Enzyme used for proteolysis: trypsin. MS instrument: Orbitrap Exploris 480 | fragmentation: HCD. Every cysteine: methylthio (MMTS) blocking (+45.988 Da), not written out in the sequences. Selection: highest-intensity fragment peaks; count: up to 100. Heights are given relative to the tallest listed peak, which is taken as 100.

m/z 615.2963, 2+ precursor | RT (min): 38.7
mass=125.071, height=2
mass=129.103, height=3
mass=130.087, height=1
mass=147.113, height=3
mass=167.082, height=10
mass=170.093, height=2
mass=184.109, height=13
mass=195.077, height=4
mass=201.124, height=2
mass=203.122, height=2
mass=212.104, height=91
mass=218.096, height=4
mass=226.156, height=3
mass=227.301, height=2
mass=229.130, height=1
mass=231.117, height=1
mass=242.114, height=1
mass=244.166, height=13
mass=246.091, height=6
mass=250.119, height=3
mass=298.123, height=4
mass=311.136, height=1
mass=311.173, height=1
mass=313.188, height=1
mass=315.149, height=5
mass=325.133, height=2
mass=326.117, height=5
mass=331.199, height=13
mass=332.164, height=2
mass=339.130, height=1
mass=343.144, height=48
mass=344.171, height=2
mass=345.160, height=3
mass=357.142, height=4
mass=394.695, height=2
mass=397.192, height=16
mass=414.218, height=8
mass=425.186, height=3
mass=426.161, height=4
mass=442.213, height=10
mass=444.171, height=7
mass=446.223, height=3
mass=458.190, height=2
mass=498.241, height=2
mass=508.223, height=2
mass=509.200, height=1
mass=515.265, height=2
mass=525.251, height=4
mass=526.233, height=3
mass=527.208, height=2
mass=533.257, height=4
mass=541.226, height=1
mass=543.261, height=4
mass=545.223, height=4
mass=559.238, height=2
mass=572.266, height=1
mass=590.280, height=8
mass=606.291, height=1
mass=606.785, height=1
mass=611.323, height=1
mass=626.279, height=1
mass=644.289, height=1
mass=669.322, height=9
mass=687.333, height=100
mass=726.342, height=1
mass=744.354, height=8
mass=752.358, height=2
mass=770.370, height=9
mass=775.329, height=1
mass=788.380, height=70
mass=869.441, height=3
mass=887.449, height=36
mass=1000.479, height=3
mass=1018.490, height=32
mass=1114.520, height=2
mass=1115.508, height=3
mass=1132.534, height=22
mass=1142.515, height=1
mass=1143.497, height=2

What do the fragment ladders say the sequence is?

The 2+ precursor ion, m/z 615.2963, has neutral mass 1228.578 Da.

y fragments, read from the C-terminus, starting with one water and one proton (19.018):
y1 147.113: +128.095 = K
y2 244.166: +97.053 = P
y3 331.199: +87.033 = S
y4 446.223: +115.024 = D
y5 533.257: +87.034 = S
y6 590.280: +57.023 = G
y7 687.333: +97.053 = P
y8 788.380: +101.047 = T
y9 887.449: +99.069 = V
y10 1018.490: +131.041 = M
y11 1132.534: +114.044 = N
Last y -> MH+ (whole peptide): 97.05 = P

Series: b; read from: N-terminus; start: a proton (1.007):
b2 212.104: +211.097 = a gap (could be N + P, in either order)
b3 343.144: +131.040 = M
b4 442.213: +99.069 = V
b5 543.261: +101.048 = T

The spectrum is assigned to PNMVTPGSDSPK, calculated mass 1228.576 Da.

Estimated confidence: firm
Peak identities:
y1-H2O 129.103
y1-NH3 130.087
y1 147.113
a2 184.109
b2-NH3 195.077
VT internal 201.124
MV-CO internal 203.122
b2 212.104
NM-CO internal 218.096
y2-H2O 226.156
MV internal 231.117
PGS internal 242.114
y2 244.166
NM internal 246.091
y3-H2O 313.188
a3 315.149
b3-H2O 325.133
b3-NH3 326.117
y3 331.199
MVT internal 332.164
b3 343.144
y7++ 344.171
NMV internal 345.160
PGSD internal 357.142
y8++ 394.695
a4 414.218
b4-NH3 425.186
b4 442.213
PGSDS internal 444.171
y4 446.223
a5 515.265
b5-H2O 525.251
b5-NH3 526.233
y5 533.257
PGSDSP internal 541.226
b5 543.261
y6-H2O 572.266
y6 590.280
precursor-H2O++ 606.291
precursor-NH3++ 606.785
y7-H2O 669.322
y7 687.333
y8-H2O 770.370
y8 788.380
y9-H2O 869.441
y9 887.449
y10-H2O 1000.479
y10 1018.490
y11-H2O 1114.520
y11-NH3 1115.508
y11 1132.534